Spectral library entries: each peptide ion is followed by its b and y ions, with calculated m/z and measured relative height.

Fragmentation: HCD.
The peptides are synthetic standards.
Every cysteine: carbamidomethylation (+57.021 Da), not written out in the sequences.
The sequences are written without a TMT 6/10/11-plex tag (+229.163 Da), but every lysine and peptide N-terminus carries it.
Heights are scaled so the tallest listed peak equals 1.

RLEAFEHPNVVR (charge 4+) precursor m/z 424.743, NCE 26
175.119|0.05 = y1+
274.187|0.05 = y2+
292.679|1.00 = y5++
314.703|0.02 = b3++
361.209|0.02 = y6++
371.540|0.10 = b7+++
373.256|0.12 = y3+
423.755|0.05 = b5++
441.905|0.06 = b9+++
474.928|0.02 = b10+++
487.299|0.23 = y4+
488.277|0.53 = b6++
499.264|0.02 = y8++
556.806|0.45 = b7++
584.352|0.15 = y5+
975.546|0.10 = b6+

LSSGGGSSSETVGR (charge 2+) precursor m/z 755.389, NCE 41
175.119|1.00 = y1+
232.140|0.12 = y2+
331.209|0.09 = y3+
343.254|0.30 = b1+
430.286|0.28 = b2+
432.257|0.21 = y4+
517.318|0.08 = b3+
561.299|0.04 = y5+
574.340|0.08 = b4+
631.361|0.07 = b5+
648.331|0.05 = y6+
688.383|0.18 = b6+
735.363|0.04 = y7+
775.415|0.16 = b7+
822.395|0.04 = y8+
862.447|0.16 = b8+
879.417|0.05 = y9+
936.438|0.04 = y10+
949.479|0.12 = b9+
993.460|0.11 = y11+
1078.521|0.14 = b10+
1080.492|0.12 = y12+
1167.524|0.34 = y13+
1179.569|0.07 = b11+
1335.659|0.10 = b13+

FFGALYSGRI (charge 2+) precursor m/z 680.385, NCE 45
132.102|0.03 = y1+
288.203|0.05 = y2+
345.224|0.06 = y3+
377.239|0.56 = b1+
390.224|0.02 = y7++
432.257|0.06 = y4+
524.307|0.21 = b2+
581.328|0.53 = b3+
595.320|0.12 = y5+
614.837|0.04 = b9++
652.366|1.00 = b4+
708.404|0.03 = y6+
765.450|0.42 = b5+
779.441|0.03 = y7+
836.462|0.09 = y8+
928.513|0.06 = b6+
983.531|0.09 = y9+
1015.545|0.02 = b7+